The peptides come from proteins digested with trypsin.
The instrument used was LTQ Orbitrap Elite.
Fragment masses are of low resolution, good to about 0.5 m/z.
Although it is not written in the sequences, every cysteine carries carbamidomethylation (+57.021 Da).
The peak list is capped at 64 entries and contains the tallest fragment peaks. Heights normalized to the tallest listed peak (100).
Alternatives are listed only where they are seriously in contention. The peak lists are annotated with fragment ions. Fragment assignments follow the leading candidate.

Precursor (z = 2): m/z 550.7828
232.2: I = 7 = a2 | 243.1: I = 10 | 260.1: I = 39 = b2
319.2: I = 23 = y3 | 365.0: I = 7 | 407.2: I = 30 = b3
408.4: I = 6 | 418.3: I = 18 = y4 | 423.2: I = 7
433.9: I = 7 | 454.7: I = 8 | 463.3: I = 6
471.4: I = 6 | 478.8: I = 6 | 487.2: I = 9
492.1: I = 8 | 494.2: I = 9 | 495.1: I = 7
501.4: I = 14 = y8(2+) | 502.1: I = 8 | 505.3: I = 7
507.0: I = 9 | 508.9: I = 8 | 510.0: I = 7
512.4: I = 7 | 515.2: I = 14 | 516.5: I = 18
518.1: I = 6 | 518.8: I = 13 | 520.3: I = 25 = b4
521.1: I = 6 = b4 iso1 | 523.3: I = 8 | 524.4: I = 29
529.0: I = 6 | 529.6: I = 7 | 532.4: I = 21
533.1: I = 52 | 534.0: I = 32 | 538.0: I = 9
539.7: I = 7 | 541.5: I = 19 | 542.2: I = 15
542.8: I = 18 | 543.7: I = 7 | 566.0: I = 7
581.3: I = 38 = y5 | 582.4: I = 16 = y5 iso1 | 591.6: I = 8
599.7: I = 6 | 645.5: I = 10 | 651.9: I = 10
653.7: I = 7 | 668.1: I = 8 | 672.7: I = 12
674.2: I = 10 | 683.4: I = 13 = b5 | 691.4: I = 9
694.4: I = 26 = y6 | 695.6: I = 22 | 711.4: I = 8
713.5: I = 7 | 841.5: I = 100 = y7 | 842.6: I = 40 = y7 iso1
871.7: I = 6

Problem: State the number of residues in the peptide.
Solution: The peptide is 9 residues long.

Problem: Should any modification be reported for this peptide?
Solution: Nope.

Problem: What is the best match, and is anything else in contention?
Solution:
#1 VCFIYVGSR, probability 0.99

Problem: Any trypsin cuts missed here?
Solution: None.